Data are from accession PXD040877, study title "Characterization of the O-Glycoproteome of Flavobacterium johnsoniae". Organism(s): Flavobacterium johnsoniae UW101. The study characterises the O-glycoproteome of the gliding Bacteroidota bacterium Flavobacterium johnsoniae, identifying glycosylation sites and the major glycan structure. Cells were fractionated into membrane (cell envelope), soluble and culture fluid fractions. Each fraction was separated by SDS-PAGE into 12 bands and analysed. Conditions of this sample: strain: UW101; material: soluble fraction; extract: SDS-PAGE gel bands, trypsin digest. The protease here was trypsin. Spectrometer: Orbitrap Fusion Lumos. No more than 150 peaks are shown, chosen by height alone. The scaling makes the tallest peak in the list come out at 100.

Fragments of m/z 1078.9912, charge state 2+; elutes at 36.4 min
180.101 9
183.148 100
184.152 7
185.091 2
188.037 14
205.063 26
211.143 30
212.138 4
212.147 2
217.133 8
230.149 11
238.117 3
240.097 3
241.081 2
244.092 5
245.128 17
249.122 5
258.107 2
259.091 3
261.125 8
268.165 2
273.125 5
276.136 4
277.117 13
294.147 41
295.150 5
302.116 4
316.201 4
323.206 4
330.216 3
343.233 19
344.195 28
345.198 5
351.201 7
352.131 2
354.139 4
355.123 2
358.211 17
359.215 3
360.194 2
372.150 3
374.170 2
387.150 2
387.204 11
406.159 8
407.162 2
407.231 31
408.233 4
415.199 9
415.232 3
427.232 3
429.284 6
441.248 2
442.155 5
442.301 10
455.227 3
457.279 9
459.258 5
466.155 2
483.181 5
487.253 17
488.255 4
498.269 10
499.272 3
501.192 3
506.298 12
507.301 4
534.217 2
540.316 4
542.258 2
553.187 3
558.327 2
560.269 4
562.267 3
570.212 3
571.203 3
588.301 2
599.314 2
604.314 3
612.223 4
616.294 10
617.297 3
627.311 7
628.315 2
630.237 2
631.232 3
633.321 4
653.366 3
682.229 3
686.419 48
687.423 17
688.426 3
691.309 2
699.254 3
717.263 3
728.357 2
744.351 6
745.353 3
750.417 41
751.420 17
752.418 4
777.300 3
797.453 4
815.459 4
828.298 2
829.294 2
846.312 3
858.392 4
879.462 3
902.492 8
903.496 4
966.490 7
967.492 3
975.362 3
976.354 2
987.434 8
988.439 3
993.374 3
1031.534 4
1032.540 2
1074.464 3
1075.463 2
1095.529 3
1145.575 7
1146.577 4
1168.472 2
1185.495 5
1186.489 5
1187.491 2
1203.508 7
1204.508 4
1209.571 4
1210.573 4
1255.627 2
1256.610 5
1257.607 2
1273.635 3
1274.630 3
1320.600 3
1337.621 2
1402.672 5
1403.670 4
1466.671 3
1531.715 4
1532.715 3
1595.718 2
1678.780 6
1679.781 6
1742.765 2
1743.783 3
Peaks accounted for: y2 at 294.147; y3 at 407.231; y4 at 506.298; y5 at 653.366; y6 at 750.417; y7 at 879.462; y8 at 966.490; y9 at 1095.529; y10 at 1209.571; y12 at 1466.671; y13 at 1595.718; b2 at 205.063; b3 at 302.116; b4 at 415.199; b5 at 562.267; b6 at 691.309; y2-CH4SO at 230.149; y2-H2O at 276.136; y2-NH3 at 277.117; y3-CH4SO at 343.233; y4-CH4SO at 442.301; y6-CH4SO at 686.419; y7-CH4SO at 815.459; y8-CH4SO at 902.492; y9-CH4SO at 1031.534; y10-CH4SO at 1145.575; y11-CH4SO at 1273.635; y11-NH3 at 1320.600; y12-CH4SO at 1402.672; y13-CH4SO at 1531.715; y14-CH4SO at 1678.780; b3-CH4SO at 238.117; b4-CH4SO at 351.201; b5-CH4SO at 498.269; b6-CH4SO at 627.311; a4 at 387.204; PFV internal at 344.195; EQN-H2O internal at 354.139; PIF internal at 358.211; VIM(ox) internal at 360.194; EQN internal at 372.150; EPF internal at 374.170; EEQ internal at 387.150; FEE internal at 406.159; PFVI internal at 457.279; PIFE internal at 487.253; EEQN internal at 501.192; FEEQ internal at 534.217; PFVIM(ox) internal at 604.314; PIFEE internal at 616.294; PIFEEQ internal at 744.351; y2 13C at 295.150; PFV internal 13C at 345.198; PIF internal 13C at 359.215; FEE internal 13C at 407.162; y3 13C at 408.233; PIFE internal 13C at 488.255; b5-CH4SO 13C at 499.272; y4 13C at 507.301; PIFEE internal 13C at 617.297; b6-CH4SO 13C at 628.315; y6-CH4SO 13C at 687.423; y6-CH4SO 13C2 at 688.426; PIFEEQ internal 13C at 745.353; y6 13C at 751.420; y6 13C2 at 752.418; y8-CH4SO 13C at 903.496; y8 13C at 967.492; y9-CH4SO 13C at 1032.540; y10-CH4SO 13C at 1146.577; y10 13C at 1210.573; y11-CH4SO 13C at 1274.630; y12-CH4SO 13C at 1403.670; y13-CH4SO 13C at 1532.715; y14-CH4SO 13C at 1679.781
Candidate sequences:
  GM(ox)PIFEEQNESEPFVIM(ox)K (0.99)
PTMs: oxidation on M2 and oxidation on M17
Elemental formula: C95H145N21O32S2
Mass error: -5.9 ppm
Share of listed intensity explained: 60%
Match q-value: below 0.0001
Protein: Phenazine biosynthesis protein PhzF family (Fjoh_0855, A5FLM5)
Residues whose order the peaks leave open: G1-M2, E7-Q8, M17-K18